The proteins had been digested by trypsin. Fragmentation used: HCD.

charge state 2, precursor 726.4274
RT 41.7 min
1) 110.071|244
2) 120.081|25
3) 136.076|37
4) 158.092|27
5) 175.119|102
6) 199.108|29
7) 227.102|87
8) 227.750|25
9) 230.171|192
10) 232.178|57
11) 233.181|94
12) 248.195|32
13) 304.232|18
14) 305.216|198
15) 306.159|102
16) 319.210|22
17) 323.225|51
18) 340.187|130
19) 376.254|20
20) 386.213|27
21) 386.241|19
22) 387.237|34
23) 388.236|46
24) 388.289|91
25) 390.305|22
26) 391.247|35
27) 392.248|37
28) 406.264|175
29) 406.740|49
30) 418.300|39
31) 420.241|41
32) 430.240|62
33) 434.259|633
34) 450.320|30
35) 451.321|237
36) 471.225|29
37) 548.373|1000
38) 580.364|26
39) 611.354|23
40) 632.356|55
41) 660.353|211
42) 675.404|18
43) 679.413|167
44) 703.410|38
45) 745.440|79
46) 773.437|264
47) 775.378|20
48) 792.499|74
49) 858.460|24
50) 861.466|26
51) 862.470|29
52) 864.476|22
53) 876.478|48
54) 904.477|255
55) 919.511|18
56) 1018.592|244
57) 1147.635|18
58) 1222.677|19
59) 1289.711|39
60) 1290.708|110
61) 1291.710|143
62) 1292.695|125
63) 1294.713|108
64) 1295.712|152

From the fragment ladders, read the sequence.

A neutral mass of 1450.840 Da follows from the precursor at m/z 726.4274 with charge 2+.

y series | from C-terminus | start H2O + H+ (19.018):
y1 451.321: +432.303 = K(+304.21)
y2 548.373: +97.052 = P
y3 679.413: +131.040 = M
y4 792.499: +113.086 = L/I
y6 1018.592: +226.093 = tentatively E + P, order unknown
Difference between MH+ and the last y ion: 433.26 = E with the terminal +304.21

The b series is read from the N-terminus and starts from a proton (1.007):
b1 434.259: +433.252 = E with the terminal +304.21
b3 660.353: +226.094 = tentatively E + P, order unknown
b4 773.437: +113.084 = L/I
b5 904.477: +131.040 = M
What remains between the final b ion and the whole peptide (MH+, less water)? 529.36 = tentatively K(+304.21) + P, order unknown

Partial sequence: (tmtpro)-E<226.094>LMPK(tmtpro). Each L may be isoleucine.

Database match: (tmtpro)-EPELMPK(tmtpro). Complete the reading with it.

- PE: calculated 226.095, observed 226.094
Whole peptide: calculated 1450.835 Da, measured 1450.840.

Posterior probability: 0.95
Annotated peaks: int. PE-CO 199.11; int. PE 227.10; intact tag 305.22; int. PEL 340.19; y4-NH3^2 388.24; a1 406.26; b1 434.26; y1 451.32; int. PELM 471.23; y2 548.37; a3 632.36; b3 660.35; y3 679.41; a4 745.44; b4 773.44; y4 792.50; a5 876.48; b5 904.48; y6 1018.59